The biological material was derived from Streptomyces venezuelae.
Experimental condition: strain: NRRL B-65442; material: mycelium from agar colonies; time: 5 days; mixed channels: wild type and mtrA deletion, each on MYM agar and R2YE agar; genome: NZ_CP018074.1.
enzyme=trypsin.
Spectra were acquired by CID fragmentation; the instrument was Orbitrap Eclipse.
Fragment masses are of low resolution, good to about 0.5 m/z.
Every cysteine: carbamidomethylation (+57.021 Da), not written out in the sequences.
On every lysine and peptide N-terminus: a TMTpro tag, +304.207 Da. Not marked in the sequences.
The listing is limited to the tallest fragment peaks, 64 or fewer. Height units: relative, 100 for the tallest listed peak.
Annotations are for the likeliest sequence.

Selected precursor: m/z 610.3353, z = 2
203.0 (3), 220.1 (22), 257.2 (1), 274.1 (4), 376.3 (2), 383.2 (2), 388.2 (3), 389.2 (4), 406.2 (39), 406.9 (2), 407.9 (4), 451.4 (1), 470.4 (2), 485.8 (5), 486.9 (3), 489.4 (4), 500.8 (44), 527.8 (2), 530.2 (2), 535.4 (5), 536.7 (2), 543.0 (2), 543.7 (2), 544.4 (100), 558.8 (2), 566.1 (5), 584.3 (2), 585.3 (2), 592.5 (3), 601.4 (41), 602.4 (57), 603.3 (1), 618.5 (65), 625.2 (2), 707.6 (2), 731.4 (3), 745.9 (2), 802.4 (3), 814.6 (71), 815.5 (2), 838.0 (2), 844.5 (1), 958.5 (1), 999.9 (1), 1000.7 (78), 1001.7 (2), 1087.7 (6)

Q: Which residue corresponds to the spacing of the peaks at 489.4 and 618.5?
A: The match is glutamate (E): gap 129.1, residue mass 129.0.

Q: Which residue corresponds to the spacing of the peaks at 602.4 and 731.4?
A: Here the gap is 129.0, a match for glutamate (E) with its residue mass of 129.0.

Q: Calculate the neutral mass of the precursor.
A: The neutral mass is 1218.656 Da, from (m/z − 1.00728) × 2.

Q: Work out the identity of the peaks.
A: 1000.7: b6, 814.6: b5, 618.5: b3, 602.4: y5, 601.4: parent-H2O^2+, 406.2: y3, 220.1: y2, 1087.7: b7, 489.4: b2, 389.2: y3-NH3, 731.4: y6, 388.2: y3-H2O, 203.0: y2-NH3, 585.3: y5-NH3, 815.5: b5 isotope, 584.3: y5-H2O, 1001.7: b6 isotope, 376.3: b1, 603.3: y5 isotope

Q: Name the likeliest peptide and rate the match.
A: ALEPVWSN
Reliability: high
Close rivals: none found